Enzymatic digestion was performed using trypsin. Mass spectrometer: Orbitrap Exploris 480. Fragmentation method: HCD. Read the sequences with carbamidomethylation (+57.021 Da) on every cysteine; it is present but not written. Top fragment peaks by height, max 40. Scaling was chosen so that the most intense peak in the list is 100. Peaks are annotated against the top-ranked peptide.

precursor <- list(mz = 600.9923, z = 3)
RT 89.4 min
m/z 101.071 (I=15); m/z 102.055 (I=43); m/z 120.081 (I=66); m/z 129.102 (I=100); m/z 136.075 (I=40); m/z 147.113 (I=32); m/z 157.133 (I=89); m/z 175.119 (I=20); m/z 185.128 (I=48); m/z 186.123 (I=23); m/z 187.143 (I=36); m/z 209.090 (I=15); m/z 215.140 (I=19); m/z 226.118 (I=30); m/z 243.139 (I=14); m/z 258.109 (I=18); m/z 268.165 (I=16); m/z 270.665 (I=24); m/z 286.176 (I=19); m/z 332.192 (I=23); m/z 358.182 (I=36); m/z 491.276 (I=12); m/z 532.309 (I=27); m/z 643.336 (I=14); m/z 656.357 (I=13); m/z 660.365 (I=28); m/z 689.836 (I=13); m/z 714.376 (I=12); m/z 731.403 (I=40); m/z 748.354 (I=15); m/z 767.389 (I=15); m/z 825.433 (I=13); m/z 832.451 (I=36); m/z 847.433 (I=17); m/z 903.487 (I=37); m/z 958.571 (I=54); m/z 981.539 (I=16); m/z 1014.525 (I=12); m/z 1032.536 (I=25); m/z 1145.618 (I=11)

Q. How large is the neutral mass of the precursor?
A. 1799.955 Da, from (m/z − 1.00728) × 3.

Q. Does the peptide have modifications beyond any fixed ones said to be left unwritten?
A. Negative.

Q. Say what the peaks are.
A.
- 147.11: y1
- 332.19: y3
- 532.31: y5
- 660.37: y6
- 731.40: y7
- 832.45: y8
- 903.49: y9
- 1032.54: y10
- 1145.62: y11
- 185.13: b2
- 286.18: b3
- 656.36: b7
- 129.10: y1-H2O
- 643.34: y6-NH3
- 714.38: y7-NH3
- 1014.53: y10-H2O
- 268.17: b3-H2O
- 157.13: a2
- 187.14: int(IT-CO)
- 215.14: int(IT)
- 258.11: int(GEA)
- 101.07: immonium Q
- 102.06: immonium E

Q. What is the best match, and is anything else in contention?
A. AITIGEALEATAQTVGQK
Estimated probability: 99%

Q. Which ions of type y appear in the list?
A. y1, y3, y5, y6, y7, y8, y9, y10 and y11.

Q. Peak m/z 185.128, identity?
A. The ion b2 accounts for m/z 185.128: the first 2 residues (AI), charge 1+.

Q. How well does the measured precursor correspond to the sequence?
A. The m/z calculates to 600.9949, so the error is -4.3 ppm.